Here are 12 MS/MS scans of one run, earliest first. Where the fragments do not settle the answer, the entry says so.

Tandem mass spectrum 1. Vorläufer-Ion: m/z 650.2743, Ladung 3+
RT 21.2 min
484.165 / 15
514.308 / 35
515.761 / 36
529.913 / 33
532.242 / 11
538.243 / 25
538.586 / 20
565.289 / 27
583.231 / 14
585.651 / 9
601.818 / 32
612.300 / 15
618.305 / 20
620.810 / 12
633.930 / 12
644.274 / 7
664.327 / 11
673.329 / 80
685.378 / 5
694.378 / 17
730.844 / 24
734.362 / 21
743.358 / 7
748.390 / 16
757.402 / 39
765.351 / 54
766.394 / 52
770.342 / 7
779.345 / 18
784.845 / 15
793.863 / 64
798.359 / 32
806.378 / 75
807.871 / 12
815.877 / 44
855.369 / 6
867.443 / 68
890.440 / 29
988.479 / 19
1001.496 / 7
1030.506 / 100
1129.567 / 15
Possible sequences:
- GYTS(ph)DSEVYTDHGRPGK - 0.95
PTMs: phosphorylation on S4
Precursor error: +0.5 ppm
Explained intensity: 50%
Observed mass: 1947.801 Da
Matched peaks: y5+ = 514.308 | y9++ = 515.761 | y10++ = 565.289 | y11-H2O++ = 620.810 | precursor-H2O+++ = 644.274 | y12-H2O++ = 664.327 | y12++ = 673.329 | y13++ = 730.844 | y7-H2O+ = 748.390 | y14-H3PO4++ = 765.351 | y7+ = 766.394 | y15-H3PO4++ = 815.877 | y8+ = 867.443 | y9+ = 1030.506 | y10+ = 1129.567

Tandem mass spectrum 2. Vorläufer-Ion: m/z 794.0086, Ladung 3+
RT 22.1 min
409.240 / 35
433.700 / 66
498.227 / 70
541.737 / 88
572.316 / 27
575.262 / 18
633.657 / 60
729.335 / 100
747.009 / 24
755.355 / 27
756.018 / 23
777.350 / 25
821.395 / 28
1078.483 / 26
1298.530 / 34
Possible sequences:
- DRTC(cam)PVHESPSGIDTSETS(ph)PK - 0.30
- DRTC(cam)PVHESPSGIDTS(ph)ETSPK - 0.10
- DRTC(cam)PVHESPSGIDT(ph)SETSPK - 0.05
- DRTC(cam)PVHESPSGIDTSET(ph)SPK - 0.05
- other - 0.50
Same sequence; the site is what is uncertain.
Observed mass: 2379.004 Da
Matched peaks, assuming the first: b7++ = 433.700 | b8++ = 498.227 | b9++ = 541.737 | b6+ = 729.335 | y15-H3PO4++ = 777.350

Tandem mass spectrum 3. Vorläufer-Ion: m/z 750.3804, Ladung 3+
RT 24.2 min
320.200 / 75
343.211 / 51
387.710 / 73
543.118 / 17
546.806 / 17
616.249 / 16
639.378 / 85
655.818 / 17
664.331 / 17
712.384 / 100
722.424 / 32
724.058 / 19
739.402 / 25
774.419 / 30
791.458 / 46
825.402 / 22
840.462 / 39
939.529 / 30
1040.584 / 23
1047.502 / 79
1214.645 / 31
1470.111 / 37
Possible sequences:
- ESRPGLVTVTSSQST(ph)PAKAPR - 0.60
- ESRPGLVTVTSSQS(ph)TPAKAPR - 0.20
- other - 0.20
Same sequence; the site is what is uncertain.
Observed mass: 2248.119 Da
Matched peaks, assuming the first: y6++ = 320.200 | y3+ = 343.211 | y12++ = 655.818 | y7-H3PO4+ = 722.424 | b7+ = 739.402 | b8+ = 840.462 | b9+ = 939.529 | b10+ = 1040.584 | b12+ = 1214.645

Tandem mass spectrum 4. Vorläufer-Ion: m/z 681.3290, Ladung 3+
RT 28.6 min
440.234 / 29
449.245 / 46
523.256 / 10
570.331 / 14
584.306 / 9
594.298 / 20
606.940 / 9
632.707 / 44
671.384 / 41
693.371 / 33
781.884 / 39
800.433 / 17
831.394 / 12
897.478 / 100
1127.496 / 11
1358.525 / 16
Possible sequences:
- ASAGHVAVSS(ph)PTPETGPLQR - 0.65
- ASAGHVAVS(ph)SPTPETGPLQR - 0.20
- ASAGHVAVSSPT(ph)PETGPLQR - 0.05
Same sequence; the site is what is uncertain.
Observed mass: 2040.965 Da
Matched peaks, assuming the first: y8-H2O++ = 440.234 | y8++ = 449.245 | b6+ = 523.256 | y5+ = 570.331 | b7+ = 594.298 | y6+ = 671.384 | b8+ = 693.371 | y7+ = 800.433 | y8+ = 897.478 | b12-H2O+ = 1127.496

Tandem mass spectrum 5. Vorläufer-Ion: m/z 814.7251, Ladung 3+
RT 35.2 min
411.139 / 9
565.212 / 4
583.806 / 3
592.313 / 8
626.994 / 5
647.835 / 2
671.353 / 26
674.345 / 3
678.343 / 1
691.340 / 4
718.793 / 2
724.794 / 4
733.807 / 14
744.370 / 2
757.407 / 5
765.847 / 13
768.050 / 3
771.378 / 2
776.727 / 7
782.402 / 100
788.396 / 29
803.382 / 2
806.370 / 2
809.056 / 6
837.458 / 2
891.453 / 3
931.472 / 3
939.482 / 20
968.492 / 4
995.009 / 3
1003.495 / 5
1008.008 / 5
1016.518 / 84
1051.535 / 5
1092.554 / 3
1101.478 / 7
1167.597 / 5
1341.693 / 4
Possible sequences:
- SRS(ph)PGPPQVDGTPTMSLERPPR - 0.55
- other - 0.45
Observed mass: 2441.153 Da
Matched peaks: b3+ = 411.139 | b5+ = 565.212 | y10-NH3++ = 583.806 | y10++ = 592.313 | y12++ = 671.353 | precursor-NH3+++ = 809.056 | y7-NH3+ = 837.458 | y17++ = 939.482 | y8-NH3+ = 968.492 | b10-H3PO4+ = 1003.495 | y19-NH3++ = 1008.008 | y19++ = 1016.518 | b10+ = 1101.478 | y12+ = 1341.693

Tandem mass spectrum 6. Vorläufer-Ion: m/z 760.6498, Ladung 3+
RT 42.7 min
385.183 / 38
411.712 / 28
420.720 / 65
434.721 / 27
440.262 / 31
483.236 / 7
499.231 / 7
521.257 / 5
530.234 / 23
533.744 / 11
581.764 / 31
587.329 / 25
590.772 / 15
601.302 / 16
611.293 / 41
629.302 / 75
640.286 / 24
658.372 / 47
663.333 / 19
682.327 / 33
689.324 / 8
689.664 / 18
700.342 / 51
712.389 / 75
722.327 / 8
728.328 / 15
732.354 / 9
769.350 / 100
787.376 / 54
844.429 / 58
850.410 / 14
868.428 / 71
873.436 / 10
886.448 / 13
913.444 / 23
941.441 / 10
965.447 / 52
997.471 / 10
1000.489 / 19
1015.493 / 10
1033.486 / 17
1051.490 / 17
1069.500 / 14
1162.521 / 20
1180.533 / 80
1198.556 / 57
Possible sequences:
- HTFSGVASVES(ph)SS(ph)GEAFHVGK - 0.75
- HTFSGVASVES(ph)S(ph)SGEAFHVGK - 0.20
Same sequence; the site is what is uncertain.
Observed mass: 2278.928 Da
Matched peaks, assuming the first: b8-H2O++ = 385.183 | b9-H2O++ = 434.721 | y4+ = 440.262 | b10-H2O++ = 499.231 | b5+ = 530.234 | y5+ = 587.329 | b6-H2O+ = 611.293 | b6+ = 629.302 | y6+ = 658.372 | b7-H2O+ = 682.327 | b7+ = 700.342 | b8-H2O+ = 769.350 | b8+ = 787.376 | y8+ = 844.429 | b9-H2O+ = 868.428 | b9+ = 886.448 | y9-H3PO4+ = 913.444 | b10-H2O+ = 997.471 | y10-H3PO4+ = 1000.489 | b10+ = 1015.493

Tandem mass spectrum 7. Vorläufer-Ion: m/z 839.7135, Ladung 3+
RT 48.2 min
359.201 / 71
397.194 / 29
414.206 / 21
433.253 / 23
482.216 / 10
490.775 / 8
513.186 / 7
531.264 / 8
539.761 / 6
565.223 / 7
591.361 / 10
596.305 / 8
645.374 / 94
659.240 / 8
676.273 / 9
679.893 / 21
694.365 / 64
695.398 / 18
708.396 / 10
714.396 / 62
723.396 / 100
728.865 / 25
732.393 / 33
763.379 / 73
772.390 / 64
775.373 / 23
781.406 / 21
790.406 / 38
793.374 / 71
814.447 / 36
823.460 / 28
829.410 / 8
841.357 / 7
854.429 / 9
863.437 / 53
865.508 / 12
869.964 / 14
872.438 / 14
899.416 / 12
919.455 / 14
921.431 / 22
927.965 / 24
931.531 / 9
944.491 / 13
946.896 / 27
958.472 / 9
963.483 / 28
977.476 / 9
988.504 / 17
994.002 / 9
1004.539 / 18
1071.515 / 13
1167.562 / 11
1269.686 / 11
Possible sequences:
- AGMSSNQSISS(ph)PVLDAVPRT(ph)PSR - 0.75
- AGMSSNQSISS(ph)PVLDAVPRTPS(ph)R - 0.10
- other - 0.15
Same sequence; the site is what is uncertain.
Observed mass: 2516.119 Da
Matched peaks, assuming the first: y3+ = 359.201 | y6++ = 397.194 | y8-H3PO4++ = 433.253 | y9-H3PO4++ = 490.775 | y9++ = 539.761 | y10++ = 596.305 | y12-H3PO4++ = 645.374 | b7-NH3+ = 659.240 | b7+ = 676.273 | y12++ = 694.365 | y6-H3PO4+ = 695.398 | y13-H3PO4++ = 728.865 | y14-H3PO4++ = 772.390 | y6-H2O+ = 775.373 | y6+ = 793.374 | y8-H3PO4+ = 865.508 | y16-H3PO4++ = 872.438 | y16++ = 921.431 | y8+ = 963.483

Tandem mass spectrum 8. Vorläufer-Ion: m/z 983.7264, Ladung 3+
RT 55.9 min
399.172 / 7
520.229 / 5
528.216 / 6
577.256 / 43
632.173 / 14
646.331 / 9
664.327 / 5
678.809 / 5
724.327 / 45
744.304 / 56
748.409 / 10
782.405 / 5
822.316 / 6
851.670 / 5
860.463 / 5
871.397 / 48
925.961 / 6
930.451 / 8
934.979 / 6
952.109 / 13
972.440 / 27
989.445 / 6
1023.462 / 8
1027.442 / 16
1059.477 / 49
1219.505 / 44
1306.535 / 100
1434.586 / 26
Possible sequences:
- RPS(ph)PPEPWDEEDGASC(cam)STFFGSEER - 0.90
PTMs: phosphorylation on S3 and carbamidomethylation on C16
Precursor error: -0.8 ppm
Explained intensity: 82%
Observed mass: 2948.157 Da
Matched peaks: y4+ = 520.229 | y5+ = 577.256 | b6-H3PO4+ = 646.331 | y6+ = 724.327 | b6+ = 744.304 | b14++ = 822.316 | y7+ = 871.397 | y8+ = 972.440 | b8+ = 1027.442 | y9+ = 1059.477 | y10+ = 1219.505 | y11+ = 1306.535 | y13+ = 1434.586

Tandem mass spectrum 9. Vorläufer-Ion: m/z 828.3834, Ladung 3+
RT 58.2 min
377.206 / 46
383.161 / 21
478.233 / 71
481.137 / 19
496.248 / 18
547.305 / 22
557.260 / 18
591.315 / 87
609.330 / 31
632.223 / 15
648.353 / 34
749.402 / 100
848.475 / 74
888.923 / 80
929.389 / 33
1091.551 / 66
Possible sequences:
- SS(ph)PELLPSGVTDENEVTTAVTEK - 0.80
- S(ph)SPELLPSGVTDENEVTTAVTEK - 0.10
Same sequence; the site is what is uncertain.
Observed mass: 2482.128 Da
Matched peaks, assuming the first: y3+ = 377.206 | b4-H3PO4+ = 383.161 | b4+ = 481.137 | y5+ = 547.305 | b6-H3PO4+ = 609.330 | y6+ = 648.353 | y7+ = 749.402 | y8+ = 848.475 | y17++ = 888.923 | y10+ = 1091.551

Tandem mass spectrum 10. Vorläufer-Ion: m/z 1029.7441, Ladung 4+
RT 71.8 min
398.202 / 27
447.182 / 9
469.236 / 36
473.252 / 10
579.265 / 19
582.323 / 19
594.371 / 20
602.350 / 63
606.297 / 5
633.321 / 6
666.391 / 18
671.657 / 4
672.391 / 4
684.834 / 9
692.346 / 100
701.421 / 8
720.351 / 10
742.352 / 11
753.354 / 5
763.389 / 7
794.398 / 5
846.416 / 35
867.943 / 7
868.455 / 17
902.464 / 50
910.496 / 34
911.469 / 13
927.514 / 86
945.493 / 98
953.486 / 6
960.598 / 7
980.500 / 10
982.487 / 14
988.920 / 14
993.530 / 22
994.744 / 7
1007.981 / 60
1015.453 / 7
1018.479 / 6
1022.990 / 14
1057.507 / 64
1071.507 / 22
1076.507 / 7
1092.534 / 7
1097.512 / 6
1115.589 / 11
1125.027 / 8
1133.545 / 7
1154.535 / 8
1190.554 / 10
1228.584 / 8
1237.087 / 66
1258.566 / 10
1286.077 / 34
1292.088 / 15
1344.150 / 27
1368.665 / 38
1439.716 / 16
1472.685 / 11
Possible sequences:
- RAS(ph)AILPGVLGSETLSNEVFQES(ph)EEEKQPEVPSSLAK - 0.60
- RAS(ph)AILPGVLGSETLS(ph)NEVFQESEEEKQPEVPSSLAK - 0.25
- other - 0.15
Same sequence; the site is what is uncertain.
Observed mass: 4114.947 Da
Matched peaks, assuming the first: b9++ = 473.252 | b5+ = 579.265 | b6-H3PO4+ = 594.371 | y6+ = 602.350 | b6+ = 692.346 | y7+ = 701.421 | b8+ = 846.416 | y9-NH3+ = 910.496 | y9+ = 927.514 | b9+ = 945.493 | b10-H3PO4+ = 960.598 | b11+ = 1115.589 | y22-H3PO4++ = 1237.087 | y22++ = 1286.077 | y24-H3PO4++ = 1344.150

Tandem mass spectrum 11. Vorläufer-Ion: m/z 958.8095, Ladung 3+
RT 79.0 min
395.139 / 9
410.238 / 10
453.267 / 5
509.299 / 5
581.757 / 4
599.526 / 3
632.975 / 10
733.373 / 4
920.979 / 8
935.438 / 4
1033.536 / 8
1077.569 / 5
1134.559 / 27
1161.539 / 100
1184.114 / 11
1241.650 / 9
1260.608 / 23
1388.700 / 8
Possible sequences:
- S(ph)LNLVDSPQPLLEKVPESDFQWPR - 0.85
- other - 0.15
PTMs: phosphorylation on S1
Precursor error: +2.3 ppm
Explained intensity: 86%
Observed mass: 2873.407 Da
Matched peaks: b3+ = 395.139 | b4-H3PO4+ = 410.238 | b5-H3PO4+ = 509.299 | y5+ = 733.373 | y15++ = 920.979 | y7+ = 935.438 | y17++ = 1033.536 | y19++ = 1134.559 | y9+ = 1161.539 | y20++ = 1184.114 | y10+ = 1260.608 | y11+ = 1388.700

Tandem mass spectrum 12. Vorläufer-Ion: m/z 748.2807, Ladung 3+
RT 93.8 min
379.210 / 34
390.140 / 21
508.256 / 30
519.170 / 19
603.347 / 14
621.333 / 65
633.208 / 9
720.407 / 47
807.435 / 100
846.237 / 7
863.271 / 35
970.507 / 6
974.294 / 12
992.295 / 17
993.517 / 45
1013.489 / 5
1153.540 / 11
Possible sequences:
- (ac)-S(ph)DYENDDEC(cam)WSVLEGFR - 0.98
PTMs: acetylation on the N-terminus, phosphorylation on S1 and carbamidomethylation on C9
Precursor error: +0.2 ppm
Explained intensity: 83%
Observed mass: 2241.820 Da
Matched peaks: y3+ = 379.210 | y4+ = 508.256 | b4-H3PO4+ = 519.170 | y5+ = 621.333 | b5-H3PO4+ = 633.208 | y6+ = 720.407 | y7+ = 807.435 | b7-H3PO4+ = 863.271 | y8+ = 993.517 | y9+ = 1153.540

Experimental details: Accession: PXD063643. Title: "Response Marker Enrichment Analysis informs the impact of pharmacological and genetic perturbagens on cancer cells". The sample originates from Homo sapiens. This study builds and validates an enrichment method, Response Marker Enrichment Analysis, for inferring the effects of drugs on cancer cells from proteomics data. In this phosphoproteomics set, three acute myeloid leukaemia cell lines (P31/FUJ, MV4-11, HL-60) were treated with cytarabine for 2, 6 or 24 hours or left as controls, in triplicate, to build compound activity marker signatures. Recorded for this sample: strain: HL-60; material: acute myeloid leukaemia cell line cells; health: acute myeloid leukaemia; extract: phosphopeptide enrichment (TiO2). The proteins were cleaved with trypsin. Note that the instrument was Q Exactive.